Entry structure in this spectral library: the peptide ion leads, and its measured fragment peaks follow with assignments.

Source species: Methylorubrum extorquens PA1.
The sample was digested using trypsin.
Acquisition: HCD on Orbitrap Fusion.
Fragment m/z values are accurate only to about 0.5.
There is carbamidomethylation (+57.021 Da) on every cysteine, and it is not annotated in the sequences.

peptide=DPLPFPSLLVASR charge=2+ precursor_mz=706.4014
120.30	5
157.18	3 [y1-H2O]
175.09	3 [y1]
183.17	4
184.99	13 [a2]
196.06	9 [b2-NH3]
213.07	40 [b2]
217.12	29
245.14	16 [y2-NH3]
272.27	7
288.17	4
308.15	15 [b3-H2O]
326.16	38 [b3]
326.99	6
328.13	4
333.15	5 [y3]
421.68	18 [y8²⁺]
423.42	4
428.25	5
432.38	4 [y4]
446.04	3
472.04	4
487.13	6
493.83	5
495.50	3 [y9²⁺]
496.29	3
497.13	5
525.33	3
543.66	6
544.36	11
545.62	5
600.43	16 [y11²⁺]
601.14	5
612.66	6
658.67	5
668.03	5
696.30	3
711.41	3
745.56	3 [y7]
746.68	5
766.87	4
768.07	7
772.61	7
800.49	4
820.14	3
824.78	4
842.59	78 [y8]
843.74	17 [y8 13C]
870.72	4
880.80	3
881.99	4
916.20	4
938.43	4
939.61	4
948.99	3
986.61	5
989.61	7 [y9]
990.90	5
1069.74	5
1086.66	100 [y10]
1087.82	50 [y10 13C]
1088.76	4
1199.82	7 [y11]
1201.07	5
P(correct): 0.99

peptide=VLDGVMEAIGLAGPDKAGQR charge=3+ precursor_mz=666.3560
120.18	8
129.15	9
130.24	9
136.25	16
171.17	8
175.20	8 [y1]
185.19	54 [a2]
213.05	15 [b2]
267.15	12
272.09	10
285.09	8
328.26	9 [b3]
355.07	14
358.84	13
374.99	8
385.10	10 [b4]
436.57	8
439.27	10
442.26	11
456.19	7
477.91	14
484.42	8 [b5]
488.00	8
506.86	10 [y10²⁺]
534.09	8
535.78	23 [y11²⁺]
536.51	7
555.34	8
559.29	17 [y5]
591.88	22 [y12²⁺]
613.33	11
615.65	12
627.51	23 [y13²⁺]
631.60	8
645.16	15
692.09	22 [y14²⁺]
692.76	15
724.16	10
735.42	11
746.45	8
757.70	100 [y15²⁺]
758.41	18
760.03	7
771.40	10 [y7]
772.31	8
773.29	8
801.86	9
807.02	13 [y16²⁺]
807.82	10
812.64	9
817.97	7
828.51	20 [y8]
830.55	13
836.03	36
884.18	16 [y18-H2O²⁺]
885.76	11
893.41	95 [y18²⁺]
894.17	23
899.64	14 [y9]
900.61	9 [y9 13C]
950.13	19
1069.71	33 [y11]
1070.75	17 [y11 13C]
1183.77	8
P(correct): 0.99

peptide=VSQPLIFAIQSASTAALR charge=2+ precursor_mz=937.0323
129.18	31
159.14	24 [a2]
183.17	35
185.92	24
211.14	75
212.23	24
228.13	24
298.18	59 [b3-NH3]
324.17	87
355.28	24
359.11	53 [y3]
383.40	24
396.25	25
423.30	32
426.12	56
428.19	30
439.60	24
497.39	28 [a5]
520.50	29
521.35	46
525.35	47 [b5]
542.48	60
620.23	28 [b6-H2O]
647.69	35
689.40	26 [y7]
728.02	27
739.44	28
744.41	37
761.15	26
776.46	32 [y8]
780.07	78 [y15²⁺]
810.35	29
822.91	26
831.76	28
835.59	34
837.78	23
839.87	27
842.11	26
889.64	26
904.49	100 [y9]
905.46	66 [y9 13C]
915.56	29
924.21	24
939.47	35
977.72	25
1002.31	34
1017.72	72 [y10]
1026.38	27
1027.90	33
1037.73	59
1083.65	35
1088.64	57 [y11]
1089.57	50 [y11 13C]
1097.16	35
1118.31	25
1146.91	80
1218.06	27
1218.69	39
1235.76	79 [y12]
1236.77	40 [y12 13C]
1237.58	41
1337.35	24
1349.79	45
1558.81	32 [y15]
P(correct): 0.98

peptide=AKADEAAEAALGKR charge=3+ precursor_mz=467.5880
129.16	100
130.17	9
155.20	11
158.97	8
166.08	18
171.07	8
175.14	18 [y1]
183.09	10 [b2-NH3]
187.02	10
200.12	17 [b2]
201.20	13
237.16	14 [y4²⁺]
245.04	8
272.02	7
272.83	16 [y5²⁺ or y8³⁺]
308.10	13
316.07	16
343.11	7
360.21	47 [y3]
361.24	8 [y3 13C]
386.06	9
387.16	13
393.80	6 [b8²⁺]
408.05	9
435.27	10
437.86	10
443.96	30 [y9²⁺]
456.05	8
458.16	8
461.70	8 [parent-H2O³⁺]
473.32	49 [y4]
474.39	7 [y4 13C]
475.30	8
499.33	9
508.23	8 [y10²⁺]
515.26	9 [b5]
544.39	43 [y5]
545.27	9 [y5 13C]
558.20	7
565.79	19 [y11²⁺]
574.29	6
586.42	21 [b6]
587.43	9 [b6 13C]
592.25	10
601.38	33 [y12²⁺]
602.04	11
615.42	58 [y6]
616.45	14 [y6 13C]
622.04	11
657.33	15 [b7]
658.29	7 [b7 13C]
663.34	6
687.57	7
688.46	15
736.44	7
744.57	26 [y7]
745.46	8 [y7 13C]
786.44	15 [b8]
787.56	7 [b8 13C]
815.55	18 [y8]
816.58	8 [y8 13C]
835.33	8
857.37	10 [b9]
886.59	9 [y9]
P(correct): 0.99